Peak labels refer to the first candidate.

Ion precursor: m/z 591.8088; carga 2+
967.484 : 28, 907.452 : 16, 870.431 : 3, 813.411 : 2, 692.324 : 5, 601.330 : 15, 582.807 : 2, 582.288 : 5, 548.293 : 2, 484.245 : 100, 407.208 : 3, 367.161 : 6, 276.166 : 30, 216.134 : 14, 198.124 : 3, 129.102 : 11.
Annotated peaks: 276.166 y2; 601.330 y5; 813.411 y7; 407.208 y7^2+; 870.431 y8; 967.484 y9; 484.245 y9^2+; 548.293 y10^2+; 216.134 b2; 582.288 b6; 907.452 b9; 198.124 b2-H2O; 582.807 prec-H2O^2+; 367.161 internal PGPD
Best match: SKPGPDPLDTR
Posterior probability: 99%
Theoretical neutral mass: 1181.6041 Da | Matched intensity: 93%

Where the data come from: Recorded for this sample: run type: standard. Fragmentation by HCD. Source: synthetic peptides.